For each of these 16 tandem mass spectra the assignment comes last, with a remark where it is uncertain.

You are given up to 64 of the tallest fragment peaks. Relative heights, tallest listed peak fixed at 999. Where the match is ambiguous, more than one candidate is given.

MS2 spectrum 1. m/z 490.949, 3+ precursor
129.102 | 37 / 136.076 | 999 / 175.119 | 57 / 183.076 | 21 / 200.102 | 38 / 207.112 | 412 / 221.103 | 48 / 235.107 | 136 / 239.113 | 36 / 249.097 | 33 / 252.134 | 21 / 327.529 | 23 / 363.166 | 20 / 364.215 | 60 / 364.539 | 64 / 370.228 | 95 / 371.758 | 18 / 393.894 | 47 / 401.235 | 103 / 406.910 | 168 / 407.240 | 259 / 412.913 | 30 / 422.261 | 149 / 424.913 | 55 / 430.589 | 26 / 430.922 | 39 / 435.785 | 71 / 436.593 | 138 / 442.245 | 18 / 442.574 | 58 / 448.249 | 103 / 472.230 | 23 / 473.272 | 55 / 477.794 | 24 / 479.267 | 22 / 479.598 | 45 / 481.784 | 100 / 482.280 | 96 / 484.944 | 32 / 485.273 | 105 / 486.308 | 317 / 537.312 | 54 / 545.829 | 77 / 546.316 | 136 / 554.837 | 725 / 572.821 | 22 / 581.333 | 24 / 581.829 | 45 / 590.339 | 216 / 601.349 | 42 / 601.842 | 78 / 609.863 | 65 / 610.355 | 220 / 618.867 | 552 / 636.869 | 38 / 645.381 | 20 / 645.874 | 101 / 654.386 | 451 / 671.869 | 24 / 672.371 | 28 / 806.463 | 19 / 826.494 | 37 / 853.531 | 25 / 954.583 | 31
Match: no confident match
Neutral mass: 1469.825 Da

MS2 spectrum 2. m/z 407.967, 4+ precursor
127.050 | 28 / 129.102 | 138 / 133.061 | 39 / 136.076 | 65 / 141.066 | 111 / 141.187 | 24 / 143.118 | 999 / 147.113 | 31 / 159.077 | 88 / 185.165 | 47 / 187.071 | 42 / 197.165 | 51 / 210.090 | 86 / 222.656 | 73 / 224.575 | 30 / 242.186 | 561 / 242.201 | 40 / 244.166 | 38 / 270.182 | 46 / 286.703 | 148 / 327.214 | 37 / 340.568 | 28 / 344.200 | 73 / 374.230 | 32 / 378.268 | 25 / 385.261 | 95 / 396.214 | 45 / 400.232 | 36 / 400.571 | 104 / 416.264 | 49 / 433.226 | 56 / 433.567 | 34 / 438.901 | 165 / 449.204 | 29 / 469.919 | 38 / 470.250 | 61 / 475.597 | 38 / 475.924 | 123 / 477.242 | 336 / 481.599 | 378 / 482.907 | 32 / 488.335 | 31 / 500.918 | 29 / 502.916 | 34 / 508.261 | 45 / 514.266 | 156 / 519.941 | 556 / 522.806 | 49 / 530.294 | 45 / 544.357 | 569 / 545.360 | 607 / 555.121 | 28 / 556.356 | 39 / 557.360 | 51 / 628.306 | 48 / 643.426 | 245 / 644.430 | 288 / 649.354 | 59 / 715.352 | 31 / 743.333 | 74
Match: no confident match
Neutral mass: 1627.839 Da

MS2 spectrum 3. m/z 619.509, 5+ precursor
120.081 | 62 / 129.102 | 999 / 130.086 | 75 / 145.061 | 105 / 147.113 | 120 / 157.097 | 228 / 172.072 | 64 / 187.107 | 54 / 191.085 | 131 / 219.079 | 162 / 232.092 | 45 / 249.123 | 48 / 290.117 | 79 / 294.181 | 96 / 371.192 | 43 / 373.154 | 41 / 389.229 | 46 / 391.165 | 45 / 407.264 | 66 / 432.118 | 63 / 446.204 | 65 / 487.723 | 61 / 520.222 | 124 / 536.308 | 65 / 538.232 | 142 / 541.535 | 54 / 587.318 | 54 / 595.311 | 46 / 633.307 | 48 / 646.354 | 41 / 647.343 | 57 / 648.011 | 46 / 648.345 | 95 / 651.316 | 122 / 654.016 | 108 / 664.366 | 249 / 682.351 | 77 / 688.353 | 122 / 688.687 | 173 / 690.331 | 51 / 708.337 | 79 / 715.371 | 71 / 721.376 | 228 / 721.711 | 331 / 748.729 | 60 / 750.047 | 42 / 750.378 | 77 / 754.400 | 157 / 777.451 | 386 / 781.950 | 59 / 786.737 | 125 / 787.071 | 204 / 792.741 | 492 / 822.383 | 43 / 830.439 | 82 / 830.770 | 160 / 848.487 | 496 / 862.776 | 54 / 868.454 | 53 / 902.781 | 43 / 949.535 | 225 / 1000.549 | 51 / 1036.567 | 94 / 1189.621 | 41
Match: no peptide assigned
Neutral mass: 3092.509 Da

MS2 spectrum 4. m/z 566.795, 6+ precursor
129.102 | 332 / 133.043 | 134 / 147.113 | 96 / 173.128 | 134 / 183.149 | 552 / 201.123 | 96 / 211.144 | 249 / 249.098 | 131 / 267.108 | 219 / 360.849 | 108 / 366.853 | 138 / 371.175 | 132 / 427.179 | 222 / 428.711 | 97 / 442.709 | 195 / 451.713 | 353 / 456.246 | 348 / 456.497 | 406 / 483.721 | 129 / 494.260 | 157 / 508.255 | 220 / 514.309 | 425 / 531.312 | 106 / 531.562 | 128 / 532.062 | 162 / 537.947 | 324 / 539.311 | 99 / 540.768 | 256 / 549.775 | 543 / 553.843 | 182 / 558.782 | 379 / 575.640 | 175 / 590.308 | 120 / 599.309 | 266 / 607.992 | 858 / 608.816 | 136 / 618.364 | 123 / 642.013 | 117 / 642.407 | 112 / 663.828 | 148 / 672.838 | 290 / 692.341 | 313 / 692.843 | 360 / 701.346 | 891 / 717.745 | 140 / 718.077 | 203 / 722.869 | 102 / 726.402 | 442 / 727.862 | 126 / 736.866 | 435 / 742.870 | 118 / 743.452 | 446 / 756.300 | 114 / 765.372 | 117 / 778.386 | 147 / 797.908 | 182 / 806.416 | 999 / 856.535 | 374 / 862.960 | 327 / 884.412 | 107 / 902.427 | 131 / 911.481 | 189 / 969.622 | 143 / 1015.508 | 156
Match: none found
Neutral mass: 3394.726 Da

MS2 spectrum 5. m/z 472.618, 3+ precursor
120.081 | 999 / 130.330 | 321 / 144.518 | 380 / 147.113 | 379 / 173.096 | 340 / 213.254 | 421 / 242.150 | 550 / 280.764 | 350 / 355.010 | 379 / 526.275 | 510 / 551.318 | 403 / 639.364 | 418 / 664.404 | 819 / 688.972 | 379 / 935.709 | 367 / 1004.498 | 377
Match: FLHQLLLQYLK [95%]
Molecular formula: C70H110N16O15
Intensity explained: 55%
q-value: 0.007
Neutral mass: 1414.832 Da
Peaks accounted for:
* 120.081 = imm F
* 147.113 = y(1)
* 242.150 = int. QL
* 526.275 = b(4)
* 551.318 = y(4)
* 639.364 = b(5)
* 664.404 = y(5)

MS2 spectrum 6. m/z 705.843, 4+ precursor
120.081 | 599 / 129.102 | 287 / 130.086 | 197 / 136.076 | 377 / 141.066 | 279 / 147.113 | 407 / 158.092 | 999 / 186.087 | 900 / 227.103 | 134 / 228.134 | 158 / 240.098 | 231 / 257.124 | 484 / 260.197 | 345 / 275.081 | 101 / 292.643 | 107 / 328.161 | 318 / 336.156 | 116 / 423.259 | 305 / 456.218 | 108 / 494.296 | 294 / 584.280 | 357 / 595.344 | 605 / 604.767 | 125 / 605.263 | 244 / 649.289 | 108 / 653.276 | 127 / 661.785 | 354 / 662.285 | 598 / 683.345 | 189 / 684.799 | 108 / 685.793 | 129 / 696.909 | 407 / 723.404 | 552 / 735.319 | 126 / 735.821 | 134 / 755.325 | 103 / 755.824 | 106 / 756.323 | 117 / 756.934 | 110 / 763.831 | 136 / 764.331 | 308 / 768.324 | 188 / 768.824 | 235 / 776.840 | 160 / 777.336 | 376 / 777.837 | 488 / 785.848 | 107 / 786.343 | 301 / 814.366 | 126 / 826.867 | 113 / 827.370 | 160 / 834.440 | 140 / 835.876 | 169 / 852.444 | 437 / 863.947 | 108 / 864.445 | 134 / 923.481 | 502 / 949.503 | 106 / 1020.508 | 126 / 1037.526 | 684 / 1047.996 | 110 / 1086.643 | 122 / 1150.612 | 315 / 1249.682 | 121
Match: none found
Neutral mass: 2819.343 Da

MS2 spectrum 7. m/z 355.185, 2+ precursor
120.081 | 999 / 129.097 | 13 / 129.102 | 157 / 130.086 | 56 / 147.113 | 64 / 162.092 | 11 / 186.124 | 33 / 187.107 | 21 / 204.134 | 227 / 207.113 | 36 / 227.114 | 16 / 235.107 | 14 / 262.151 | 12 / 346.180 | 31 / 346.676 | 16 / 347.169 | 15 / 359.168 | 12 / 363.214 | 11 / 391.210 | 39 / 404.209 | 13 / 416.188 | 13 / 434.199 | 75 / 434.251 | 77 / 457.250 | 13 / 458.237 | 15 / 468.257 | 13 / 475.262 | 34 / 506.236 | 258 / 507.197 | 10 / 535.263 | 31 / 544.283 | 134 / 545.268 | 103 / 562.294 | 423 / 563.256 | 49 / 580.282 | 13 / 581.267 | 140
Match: no confident match
Neutral mass: 708.355 Da

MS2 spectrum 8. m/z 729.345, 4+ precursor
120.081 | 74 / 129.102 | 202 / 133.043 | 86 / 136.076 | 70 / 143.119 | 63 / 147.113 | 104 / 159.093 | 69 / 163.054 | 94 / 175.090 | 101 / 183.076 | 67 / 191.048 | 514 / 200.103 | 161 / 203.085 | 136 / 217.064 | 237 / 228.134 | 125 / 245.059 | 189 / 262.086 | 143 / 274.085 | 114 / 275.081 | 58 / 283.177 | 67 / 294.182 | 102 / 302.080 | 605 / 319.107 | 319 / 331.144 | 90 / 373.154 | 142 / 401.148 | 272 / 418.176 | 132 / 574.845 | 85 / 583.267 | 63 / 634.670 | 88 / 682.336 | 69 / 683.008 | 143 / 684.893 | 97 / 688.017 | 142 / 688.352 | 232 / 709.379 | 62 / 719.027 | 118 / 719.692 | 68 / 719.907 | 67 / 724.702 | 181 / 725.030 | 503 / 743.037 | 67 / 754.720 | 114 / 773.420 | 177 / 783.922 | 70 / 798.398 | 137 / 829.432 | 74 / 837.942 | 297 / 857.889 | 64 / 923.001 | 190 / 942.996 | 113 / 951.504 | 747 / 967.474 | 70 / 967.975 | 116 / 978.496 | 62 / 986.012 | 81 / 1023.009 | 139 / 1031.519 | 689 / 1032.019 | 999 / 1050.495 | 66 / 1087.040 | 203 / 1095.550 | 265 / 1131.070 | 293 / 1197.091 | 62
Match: unassigned
Neutral mass: 2913.351 Da

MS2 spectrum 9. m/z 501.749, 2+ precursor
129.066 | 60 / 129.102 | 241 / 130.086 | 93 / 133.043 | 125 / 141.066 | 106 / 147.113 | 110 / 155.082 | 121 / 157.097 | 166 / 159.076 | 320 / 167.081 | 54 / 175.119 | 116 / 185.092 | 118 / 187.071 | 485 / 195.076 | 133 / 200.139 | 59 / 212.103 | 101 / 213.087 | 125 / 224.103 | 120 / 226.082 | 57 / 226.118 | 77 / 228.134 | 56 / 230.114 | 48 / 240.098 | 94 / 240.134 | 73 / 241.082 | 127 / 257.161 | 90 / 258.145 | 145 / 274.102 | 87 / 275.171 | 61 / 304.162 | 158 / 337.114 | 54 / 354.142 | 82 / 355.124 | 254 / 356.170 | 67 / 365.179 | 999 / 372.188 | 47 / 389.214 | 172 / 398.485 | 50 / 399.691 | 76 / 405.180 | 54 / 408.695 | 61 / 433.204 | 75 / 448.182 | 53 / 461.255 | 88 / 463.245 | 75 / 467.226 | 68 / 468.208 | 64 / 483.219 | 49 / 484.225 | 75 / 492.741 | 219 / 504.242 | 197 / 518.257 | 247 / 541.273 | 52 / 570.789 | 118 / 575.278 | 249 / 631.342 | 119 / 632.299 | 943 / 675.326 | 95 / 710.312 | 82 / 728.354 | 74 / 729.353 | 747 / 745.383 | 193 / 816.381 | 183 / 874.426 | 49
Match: QENLENQK [90%]
Molecular formula: C40H67N13O17
Intensity explained: 27%
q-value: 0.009
Neutral mass: 1001.483 Da
Peaks accounted for:
* 129.102 = y(1)-H2O
* 130.086 = y(1)-NH3
* 147.113 = y(1)
* 230.114 = a(2)
* 240.098 = b(2)-H2O
* 241.082 = b(2)-NH3
* 257.161 = y(2)-H2O
* 258.145 = y(2)-NH3
* 275.171 = y(2)
* 354.142 = b(3)-H2O
* 355.124 = b(3)-NH3
* 372.188 = y(3)-NH3
* 389.214 = y(3)
* 467.226 = b(4)-H2O
* 468.208 = b(4)-NH3
* 492.741 = prec-H2O^2
* 518.257 = y(4)
* 631.342 = y(5)
* 710.312 = b(6)-H2O
* 728.354 = y(6)-NH3
* 745.383 = y(6)
* 874.426 = y(7)

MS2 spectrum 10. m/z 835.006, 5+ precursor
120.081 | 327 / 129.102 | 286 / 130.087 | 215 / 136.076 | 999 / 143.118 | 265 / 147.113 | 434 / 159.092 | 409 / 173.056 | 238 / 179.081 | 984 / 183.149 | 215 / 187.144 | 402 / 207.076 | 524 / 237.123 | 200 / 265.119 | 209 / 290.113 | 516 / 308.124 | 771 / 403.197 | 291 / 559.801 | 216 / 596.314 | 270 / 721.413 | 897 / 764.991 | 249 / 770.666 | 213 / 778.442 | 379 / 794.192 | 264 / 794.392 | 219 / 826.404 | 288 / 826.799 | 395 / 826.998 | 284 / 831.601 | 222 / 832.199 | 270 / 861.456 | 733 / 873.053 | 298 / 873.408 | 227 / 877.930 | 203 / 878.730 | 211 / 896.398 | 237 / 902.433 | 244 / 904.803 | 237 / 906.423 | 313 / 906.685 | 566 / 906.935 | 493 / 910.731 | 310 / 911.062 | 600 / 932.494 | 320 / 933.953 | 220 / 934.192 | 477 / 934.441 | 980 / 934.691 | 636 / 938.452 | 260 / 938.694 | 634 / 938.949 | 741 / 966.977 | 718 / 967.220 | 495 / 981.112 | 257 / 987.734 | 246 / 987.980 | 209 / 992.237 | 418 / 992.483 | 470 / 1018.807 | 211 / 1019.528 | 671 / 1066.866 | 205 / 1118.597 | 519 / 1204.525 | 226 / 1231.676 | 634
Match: unidentified
Neutral mass: 4169.994 Da

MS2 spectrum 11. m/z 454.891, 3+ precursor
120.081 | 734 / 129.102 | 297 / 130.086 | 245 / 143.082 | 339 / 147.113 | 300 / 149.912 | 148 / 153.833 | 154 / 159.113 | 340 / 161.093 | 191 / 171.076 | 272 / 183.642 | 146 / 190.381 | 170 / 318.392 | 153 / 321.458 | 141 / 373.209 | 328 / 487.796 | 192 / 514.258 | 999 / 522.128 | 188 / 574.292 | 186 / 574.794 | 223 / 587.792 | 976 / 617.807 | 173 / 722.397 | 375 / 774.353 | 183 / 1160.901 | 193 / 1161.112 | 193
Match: not identified
Neutral mass: 1361.651 Da

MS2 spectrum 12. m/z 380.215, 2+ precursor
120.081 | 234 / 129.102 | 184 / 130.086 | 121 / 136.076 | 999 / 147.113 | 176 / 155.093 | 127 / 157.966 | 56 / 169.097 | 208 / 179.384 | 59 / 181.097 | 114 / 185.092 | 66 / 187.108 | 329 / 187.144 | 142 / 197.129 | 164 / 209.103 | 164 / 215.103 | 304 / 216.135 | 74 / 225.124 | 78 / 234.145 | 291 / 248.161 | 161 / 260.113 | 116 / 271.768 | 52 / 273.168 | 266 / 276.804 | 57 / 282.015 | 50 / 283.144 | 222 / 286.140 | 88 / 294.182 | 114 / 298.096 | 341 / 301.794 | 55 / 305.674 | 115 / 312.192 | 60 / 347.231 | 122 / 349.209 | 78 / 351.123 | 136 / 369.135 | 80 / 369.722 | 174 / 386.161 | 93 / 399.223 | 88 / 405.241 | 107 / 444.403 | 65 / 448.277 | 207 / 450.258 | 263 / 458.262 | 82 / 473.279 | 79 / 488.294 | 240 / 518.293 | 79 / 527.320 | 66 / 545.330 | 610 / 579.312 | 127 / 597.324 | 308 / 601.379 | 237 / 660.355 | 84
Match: VDPTLSK [98%]
Molecular formula: C33H58N8O12
Intensity explained: 35%
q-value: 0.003
Neutral mass: 758.415 Da
Peaks accounted for:
* 129.102 = y(1)-H2O
* 130.086 = y(1)-NH3
* 147.113 = y(1)
* 187.108 = a(2)
* 215.103 = b(2)
* 216.135 = y(2)-H2O
* 234.145 = y(2)
* 273.168 = y(5)^2
* 294.182 = int. PTL-H2O
* 312.192 = int. PTL
* 347.231 = y(3)
* 399.223 = int. PTLS
* 448.277 = y(4)
* 527.320 = y(5)-H2O
* 545.330 = y(5)
* 660.355 = y(6)

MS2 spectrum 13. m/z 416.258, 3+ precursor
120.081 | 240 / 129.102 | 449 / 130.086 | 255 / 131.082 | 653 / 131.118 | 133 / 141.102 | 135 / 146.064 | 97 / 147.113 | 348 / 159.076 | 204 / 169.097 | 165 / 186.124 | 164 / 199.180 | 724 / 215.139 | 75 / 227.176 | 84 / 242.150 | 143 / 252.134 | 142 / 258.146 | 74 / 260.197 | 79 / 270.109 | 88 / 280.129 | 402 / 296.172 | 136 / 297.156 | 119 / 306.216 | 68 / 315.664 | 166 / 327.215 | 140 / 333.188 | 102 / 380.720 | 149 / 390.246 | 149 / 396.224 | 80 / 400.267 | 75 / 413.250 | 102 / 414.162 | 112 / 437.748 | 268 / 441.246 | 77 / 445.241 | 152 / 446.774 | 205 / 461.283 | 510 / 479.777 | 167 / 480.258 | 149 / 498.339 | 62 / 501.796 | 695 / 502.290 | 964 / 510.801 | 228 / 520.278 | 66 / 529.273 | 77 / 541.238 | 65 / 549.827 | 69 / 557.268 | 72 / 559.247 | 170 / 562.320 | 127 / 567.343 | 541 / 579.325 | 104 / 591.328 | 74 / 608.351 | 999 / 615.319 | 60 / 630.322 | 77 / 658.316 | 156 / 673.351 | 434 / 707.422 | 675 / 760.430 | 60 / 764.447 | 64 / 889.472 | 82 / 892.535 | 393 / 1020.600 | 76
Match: IIEILGFKWK [65%]; alternatively other [35%]
Neutral mass: 1245.752 Da
Peaks accounted for:
* 120.081 = imm F
* 129.102 = y(1)-H2O
* 130.086 = y(1)-NH3
* 147.113 = y(1)
* 199.180 = a(2)
* 227.176 = b(2)
* 296.172 = y(4)-NH3^2
* 333.188 = y(2)
* 461.283 = y(3)
* 501.796 = y(8)-H2O^2
* 502.290 = y(8)-NH3^2
* 510.801 = y(8)^2
* 567.343 = y(9)^2
* 591.328 = y(4)-NH3
* 608.351 = y(4)
* 1020.600 = y(8)

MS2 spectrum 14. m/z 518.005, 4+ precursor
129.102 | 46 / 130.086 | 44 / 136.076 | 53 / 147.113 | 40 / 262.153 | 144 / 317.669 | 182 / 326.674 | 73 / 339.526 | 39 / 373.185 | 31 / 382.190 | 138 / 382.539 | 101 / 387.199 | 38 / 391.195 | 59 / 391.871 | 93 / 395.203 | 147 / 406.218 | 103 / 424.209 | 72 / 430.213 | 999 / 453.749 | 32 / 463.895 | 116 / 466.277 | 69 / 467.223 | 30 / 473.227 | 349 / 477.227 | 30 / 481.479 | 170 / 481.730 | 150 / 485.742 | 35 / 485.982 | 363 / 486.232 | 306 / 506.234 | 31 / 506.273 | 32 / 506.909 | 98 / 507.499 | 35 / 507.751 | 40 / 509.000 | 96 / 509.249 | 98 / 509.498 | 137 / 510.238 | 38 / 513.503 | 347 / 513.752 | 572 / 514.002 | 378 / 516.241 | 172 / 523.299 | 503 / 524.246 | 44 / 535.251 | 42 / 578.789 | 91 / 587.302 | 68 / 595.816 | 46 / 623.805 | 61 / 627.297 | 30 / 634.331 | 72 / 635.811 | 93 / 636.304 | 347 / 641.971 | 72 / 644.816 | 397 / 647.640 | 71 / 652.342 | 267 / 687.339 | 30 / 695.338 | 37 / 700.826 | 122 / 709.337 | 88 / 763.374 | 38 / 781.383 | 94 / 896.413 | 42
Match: no peptide assigned
Neutral mass: 2067.991 Da

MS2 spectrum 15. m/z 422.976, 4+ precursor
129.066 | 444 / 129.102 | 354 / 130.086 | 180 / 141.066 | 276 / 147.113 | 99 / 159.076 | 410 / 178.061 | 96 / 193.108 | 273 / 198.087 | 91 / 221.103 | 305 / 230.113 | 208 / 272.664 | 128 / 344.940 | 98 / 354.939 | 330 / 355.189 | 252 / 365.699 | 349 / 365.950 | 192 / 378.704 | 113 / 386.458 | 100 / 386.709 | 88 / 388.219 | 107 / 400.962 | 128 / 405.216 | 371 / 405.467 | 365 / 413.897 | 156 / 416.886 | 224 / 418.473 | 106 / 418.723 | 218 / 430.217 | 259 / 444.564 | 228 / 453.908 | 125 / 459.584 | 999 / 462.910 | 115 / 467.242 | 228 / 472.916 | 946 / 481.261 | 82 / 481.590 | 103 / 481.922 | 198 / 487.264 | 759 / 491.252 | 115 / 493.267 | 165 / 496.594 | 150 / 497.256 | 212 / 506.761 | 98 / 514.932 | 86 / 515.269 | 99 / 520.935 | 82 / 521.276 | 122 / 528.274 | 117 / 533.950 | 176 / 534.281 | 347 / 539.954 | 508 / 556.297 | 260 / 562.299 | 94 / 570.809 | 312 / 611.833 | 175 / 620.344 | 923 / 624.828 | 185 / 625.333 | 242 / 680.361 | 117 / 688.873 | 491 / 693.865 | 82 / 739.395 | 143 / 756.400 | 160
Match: unidentified
Neutral mass: 1687.875 Da

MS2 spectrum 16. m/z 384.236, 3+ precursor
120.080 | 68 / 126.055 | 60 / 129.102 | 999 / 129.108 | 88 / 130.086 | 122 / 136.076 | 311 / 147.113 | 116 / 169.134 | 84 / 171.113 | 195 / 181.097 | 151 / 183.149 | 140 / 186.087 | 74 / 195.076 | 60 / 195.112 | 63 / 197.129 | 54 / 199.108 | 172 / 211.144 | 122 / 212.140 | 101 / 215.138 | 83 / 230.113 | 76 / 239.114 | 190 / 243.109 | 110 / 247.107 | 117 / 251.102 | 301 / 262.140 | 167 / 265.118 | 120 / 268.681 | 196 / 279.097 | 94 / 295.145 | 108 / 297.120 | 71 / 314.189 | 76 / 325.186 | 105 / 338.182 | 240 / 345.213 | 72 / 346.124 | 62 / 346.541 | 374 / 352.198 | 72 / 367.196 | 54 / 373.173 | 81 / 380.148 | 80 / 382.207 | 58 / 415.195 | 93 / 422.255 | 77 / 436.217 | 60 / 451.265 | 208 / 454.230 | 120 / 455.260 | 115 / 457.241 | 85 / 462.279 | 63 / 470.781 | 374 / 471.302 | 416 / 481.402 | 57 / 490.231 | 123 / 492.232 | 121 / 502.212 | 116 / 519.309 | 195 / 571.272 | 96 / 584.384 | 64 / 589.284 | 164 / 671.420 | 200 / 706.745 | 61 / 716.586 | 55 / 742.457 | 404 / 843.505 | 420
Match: IPPTASLPRAK [99%]
Molecular formula: C52H91N15O14
Intensity explained: 45%
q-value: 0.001
Neutral mass: 1149.686 Da
Peaks accounted for:
* 129.102 = y(1)-H2O
* 130.086 = y(1)-NH3
* 147.113 = y(1)
* 183.149 = a(2)
* 211.144 = b(2)
* 314.189 = y(9)^3
* 346.541 = y(10)^3
* 367.196 = int. PPTA
* 422.255 = y(8)^2
* 454.230 = int. PPTAS
* 470.781 = y(9)^2
* 471.302 = y(4)
* 519.309 = y(10)^2
* 584.384 = y(5)
* 671.420 = y(6)
* 742.457 = y(7)
* 843.505 = y(8)

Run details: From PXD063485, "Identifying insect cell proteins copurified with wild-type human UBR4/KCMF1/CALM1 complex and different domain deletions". The sample was taken from Trichoplusia ni. Sample conditions: strain: High Five cells; material: purified recombinant human UBR4/KCMF1/CALM1 complex with copurified insect proteins; extract: HisTrap affinity and size-exclusion purification. Proteins were cut into peptides with trypsin. Data were collected with HCD fragmentation on Orbitrap Exploris 480.